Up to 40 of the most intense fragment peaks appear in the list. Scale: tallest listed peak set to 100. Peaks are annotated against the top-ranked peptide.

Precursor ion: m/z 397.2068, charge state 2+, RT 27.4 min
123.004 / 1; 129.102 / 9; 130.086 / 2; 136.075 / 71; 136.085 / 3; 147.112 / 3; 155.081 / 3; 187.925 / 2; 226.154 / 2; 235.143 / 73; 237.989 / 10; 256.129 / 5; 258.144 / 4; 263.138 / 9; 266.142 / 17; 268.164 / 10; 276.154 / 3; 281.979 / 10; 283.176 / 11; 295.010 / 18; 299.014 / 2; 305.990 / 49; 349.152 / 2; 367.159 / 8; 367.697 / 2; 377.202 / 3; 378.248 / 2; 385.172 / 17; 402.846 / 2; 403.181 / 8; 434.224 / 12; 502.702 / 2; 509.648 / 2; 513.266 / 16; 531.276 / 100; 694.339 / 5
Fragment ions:
147.112,y1+
276.154,y2+
377.202,y3+
434.224,y4+
531.276,y5+
266.142,y5++
694.339,y6+
263.138,b2+
129.102,y1-H2O+
130.086,y1-NH3+
258.144,y2-H2O+
513.266,y5-H2O+
235.143,a2+
155.081,PG internal
256.129,PGT internal
385.172,PGTE internal
136.075,Y immonium
Best candidate: VYPGTEK, very strong
PTMs: none | Theoretical neutral mass: 792.4018 Da | Precursor error: -3.4 ppm | Share of listed intensity explained: 70% | Bonds covered: 6 of 6 | Protein: Sciellin (SCEL, O95171) | Location: 416-422 | Species: Homo sapiens | Measured neutral mass: 792.399 Da

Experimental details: The sample was obtained from Homo sapiens. Peptides were generated by digestion with trypsin. Fragmentation = HCD.